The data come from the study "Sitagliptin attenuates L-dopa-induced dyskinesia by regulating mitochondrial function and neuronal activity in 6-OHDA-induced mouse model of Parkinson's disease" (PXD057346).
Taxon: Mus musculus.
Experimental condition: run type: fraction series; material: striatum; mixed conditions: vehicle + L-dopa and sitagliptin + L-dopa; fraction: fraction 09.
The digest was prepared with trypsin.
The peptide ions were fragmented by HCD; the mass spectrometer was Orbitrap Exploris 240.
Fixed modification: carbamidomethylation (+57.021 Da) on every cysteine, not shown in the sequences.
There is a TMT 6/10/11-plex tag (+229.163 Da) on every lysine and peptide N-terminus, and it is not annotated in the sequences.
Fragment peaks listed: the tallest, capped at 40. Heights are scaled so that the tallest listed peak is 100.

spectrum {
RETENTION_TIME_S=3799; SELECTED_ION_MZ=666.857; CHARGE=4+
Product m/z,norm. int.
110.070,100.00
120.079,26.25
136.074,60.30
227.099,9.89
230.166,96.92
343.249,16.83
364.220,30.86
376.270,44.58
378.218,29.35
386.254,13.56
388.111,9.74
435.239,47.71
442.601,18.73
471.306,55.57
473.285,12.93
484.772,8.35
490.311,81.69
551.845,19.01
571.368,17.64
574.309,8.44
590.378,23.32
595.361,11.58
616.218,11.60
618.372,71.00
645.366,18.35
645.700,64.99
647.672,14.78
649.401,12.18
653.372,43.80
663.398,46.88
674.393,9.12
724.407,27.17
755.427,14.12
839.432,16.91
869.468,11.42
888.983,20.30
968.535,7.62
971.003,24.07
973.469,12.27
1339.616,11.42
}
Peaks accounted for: -
Candidate: unidentified